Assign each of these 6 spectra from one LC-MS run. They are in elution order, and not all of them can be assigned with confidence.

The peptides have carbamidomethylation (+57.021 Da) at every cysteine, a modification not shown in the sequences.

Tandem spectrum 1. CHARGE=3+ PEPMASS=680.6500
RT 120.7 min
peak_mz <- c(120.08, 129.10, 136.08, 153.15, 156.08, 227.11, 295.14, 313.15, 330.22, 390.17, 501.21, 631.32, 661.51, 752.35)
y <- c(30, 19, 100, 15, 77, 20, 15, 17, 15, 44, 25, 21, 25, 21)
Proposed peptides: {"LADPNTASPYESYLQYAH": "tentative, 60%"}
Measured neutral mass: 2038.928 Da
Peak labels: 156.08: y1, 227.11: y2, 390.17: y3, 631.32: y5, 501.21: y4-NH3, 752.35: b8-H2O, 295.14: internal PNT-H2O, 313.15: internal PNT, 136.08: immonium Y

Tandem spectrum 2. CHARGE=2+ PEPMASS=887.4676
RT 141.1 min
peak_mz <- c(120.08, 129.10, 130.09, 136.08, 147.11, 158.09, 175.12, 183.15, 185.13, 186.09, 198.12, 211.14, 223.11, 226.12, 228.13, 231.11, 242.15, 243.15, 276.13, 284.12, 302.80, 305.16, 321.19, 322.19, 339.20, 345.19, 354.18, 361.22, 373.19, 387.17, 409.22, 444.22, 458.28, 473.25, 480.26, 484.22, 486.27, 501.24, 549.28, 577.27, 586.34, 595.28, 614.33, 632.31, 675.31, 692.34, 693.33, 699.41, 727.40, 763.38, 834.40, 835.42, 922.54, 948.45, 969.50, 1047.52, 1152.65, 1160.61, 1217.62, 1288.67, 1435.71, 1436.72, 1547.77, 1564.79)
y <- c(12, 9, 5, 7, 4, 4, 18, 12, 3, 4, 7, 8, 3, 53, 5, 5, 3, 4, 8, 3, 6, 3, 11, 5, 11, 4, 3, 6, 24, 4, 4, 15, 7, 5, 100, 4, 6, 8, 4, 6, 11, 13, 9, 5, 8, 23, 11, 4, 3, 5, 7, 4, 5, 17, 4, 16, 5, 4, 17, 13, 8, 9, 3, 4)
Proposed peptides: {"LPQFAGIVNAAPN[Deamidated]ASFR": "confident, 99%"}
Mods: deamidation on N13; Precursor mass error: -0.2 ppm; Bonds covered: 15 of 16; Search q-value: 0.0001; Measured neutral mass: 1772.921 Da
Peak labels: 175.12: y1, 322.19: y2, 409.22: y3, 480.26: y4, 595.28: y5, 692.34: y6, 763.38: y7, 834.40: y8, 948.45: y9, 1047.52: y10, 1160.61: y11, 1217.62: y12, 1288.67: y13, 1435.71: y14, 211.14: b2, 339.20: b3, 486.27: b4, 614.33: b6, 158.09: y1-NH3, 305.16: y2-NH3, 577.27: y5-H2O, 675.31: y6-NH3, 321.19: b3-H2O, 183.15: a2, 458.28: a4, 586.34: a6, 186.09: internal NA, 198.12: internal PQ-CO, 226.12: internal PQ, 242.15: internal AGI, 276.13: internal QF, 284.12: internal APN[Deamidated], 354.18: internal NAAP, 373.19: internal PQF, 444.22: internal PQFA, 501.24: internal PQFAG, 120.08: immonium F, 1436.72: y14 13C

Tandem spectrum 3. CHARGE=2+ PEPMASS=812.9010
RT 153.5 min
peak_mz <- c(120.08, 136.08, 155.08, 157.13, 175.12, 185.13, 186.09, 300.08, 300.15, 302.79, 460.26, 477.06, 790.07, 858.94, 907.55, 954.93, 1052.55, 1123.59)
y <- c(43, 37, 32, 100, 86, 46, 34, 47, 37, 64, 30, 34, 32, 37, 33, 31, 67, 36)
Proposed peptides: {"ALDDSALQGFFGIDR": "fairly confident, 90%"}
Mods: none; Precursor mass error: -1.1 ppm; Bonds covered: 6 of 14; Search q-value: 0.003; Measured neutral mass: 1623.787 Da
Peak labels: 175.12: y1, 460.26: y4, 1052.55: y9, 1123.59: y10, 185.13: b2, 300.15: b3, 157.13: a2, 186.09: internal QG, 120.08: immonium F

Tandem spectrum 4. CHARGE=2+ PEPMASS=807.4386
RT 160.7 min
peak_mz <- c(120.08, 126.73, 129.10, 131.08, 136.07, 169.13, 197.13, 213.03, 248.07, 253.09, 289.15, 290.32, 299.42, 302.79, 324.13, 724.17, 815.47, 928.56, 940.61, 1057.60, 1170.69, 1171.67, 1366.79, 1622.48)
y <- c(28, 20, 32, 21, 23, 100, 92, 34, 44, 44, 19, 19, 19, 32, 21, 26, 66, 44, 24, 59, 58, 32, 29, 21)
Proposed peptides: {"SCPVIELAQQLISR": "fairly confident, 90%"}
Mods: only the fixed ones; Precursor mass error: +1.2 ppm; Bonds covered: 5 of 13; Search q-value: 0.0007; Measured neutral mass: 1612.863 Da
Peak labels: 815.47: y7, 928.56: y8, 1057.60: y9, 1170.69: y10, 1366.79: y12, 248.07: b2

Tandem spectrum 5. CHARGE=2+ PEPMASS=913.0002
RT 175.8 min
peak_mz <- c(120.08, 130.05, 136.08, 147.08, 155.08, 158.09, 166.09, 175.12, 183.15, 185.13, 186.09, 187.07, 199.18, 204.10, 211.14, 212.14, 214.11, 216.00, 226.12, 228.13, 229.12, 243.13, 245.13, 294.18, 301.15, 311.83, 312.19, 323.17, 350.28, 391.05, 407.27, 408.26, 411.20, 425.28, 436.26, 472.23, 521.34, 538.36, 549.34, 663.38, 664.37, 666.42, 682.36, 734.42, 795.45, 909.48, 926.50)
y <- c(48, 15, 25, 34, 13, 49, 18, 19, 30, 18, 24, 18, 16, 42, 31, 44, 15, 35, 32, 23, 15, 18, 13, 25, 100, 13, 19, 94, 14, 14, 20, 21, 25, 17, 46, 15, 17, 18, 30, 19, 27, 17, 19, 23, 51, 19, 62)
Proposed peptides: {"LPLTLQEMPPQLINAF": "fairly confident, 90%"}
Mods: none; Precursor mass error: +0.2 ppm; Bonds covered: 7 of 15; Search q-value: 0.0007; Measured neutral mass: 1823.986 Da
Peak labels: 166.09: y1, 211.14: b2, 425.28: b4, 538.36: b5, 666.42: b6, 795.45: b7, 926.50: b8, 407.27: b4-H2O, 183.15: a2, 294.18: internal PLT-H2O, 312.19: internal PLT, 323.17: internal PPQ, 436.26: internal PPQL, 549.34: internal PPQLI, 663.38: internal PPQLIN, 120.08: immonium F

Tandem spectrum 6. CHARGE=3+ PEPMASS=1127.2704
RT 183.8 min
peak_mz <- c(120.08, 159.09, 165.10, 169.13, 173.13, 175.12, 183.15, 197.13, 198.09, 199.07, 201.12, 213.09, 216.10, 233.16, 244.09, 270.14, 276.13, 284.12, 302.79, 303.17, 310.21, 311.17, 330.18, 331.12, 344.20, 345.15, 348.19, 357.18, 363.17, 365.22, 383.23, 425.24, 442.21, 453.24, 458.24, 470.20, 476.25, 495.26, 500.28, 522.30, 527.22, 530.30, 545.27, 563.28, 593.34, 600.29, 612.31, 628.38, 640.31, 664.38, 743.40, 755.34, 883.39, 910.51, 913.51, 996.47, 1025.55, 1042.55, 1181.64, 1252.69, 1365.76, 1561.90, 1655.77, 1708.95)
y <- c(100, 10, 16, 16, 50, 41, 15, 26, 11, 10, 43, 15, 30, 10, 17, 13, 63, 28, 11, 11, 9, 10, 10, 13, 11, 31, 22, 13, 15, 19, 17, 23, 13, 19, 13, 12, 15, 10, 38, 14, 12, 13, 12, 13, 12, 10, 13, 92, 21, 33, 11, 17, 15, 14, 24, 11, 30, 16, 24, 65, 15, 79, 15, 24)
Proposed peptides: {"SLFQSLPDAWGIDQLFPVLPIEGLDKPLDR": "fairly confident, 90%"}
Mods: none; Precursor mass error: +0.9 ppm; Bonds covered: 14 of 29; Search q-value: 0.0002; Measured neutral mass: 3378.789 Da
Peak labels: 175.12: y1, 500.28: y4, 628.38: y5, 743.40: y6, 913.51: y8, 1042.55: y9, 1252.69: y11, 1365.76: y12, 1561.90: y14, 1708.95: y15, 201.12: b2, 348.19: b3, 476.25: b4, 563.28: b5, 330.18: b3-H2O, 458.24: b4-H2O, 545.27: b5-H2O, 173.13: a2, 169.13: internal PV-CO, 197.13: internal PV, 198.09: internal QS-H2O, 213.09: internal PD, 216.10: internal QS, 244.09: internal DQ, 276.13: internal FQ, 284.12: internal PDA, 310.21: internal PVL, 344.20: internal FPV, 345.15: internal FQS-H2O, 357.18: internal IDQ, 363.17: internal FQS, 470.20: internal PDAW, 640.31: internal PDAWGI, 120.08: immonium F, 159.09: immonium W

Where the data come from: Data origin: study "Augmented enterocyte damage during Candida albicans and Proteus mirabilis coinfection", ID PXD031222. Species listed for the study: Candida albicans and Proteus mirabilis HI4320. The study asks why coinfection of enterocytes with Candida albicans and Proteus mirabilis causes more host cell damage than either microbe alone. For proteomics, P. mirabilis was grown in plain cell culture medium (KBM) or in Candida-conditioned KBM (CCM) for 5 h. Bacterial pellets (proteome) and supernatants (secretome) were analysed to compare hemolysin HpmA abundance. Recorded for this sample: strain: HI4320; medium: KBM cell culture medium; treatment: none (unconditioned medium); time: 5 h. The digest was prepared with trypsin. The spectra were recorded on Q Exactive HF.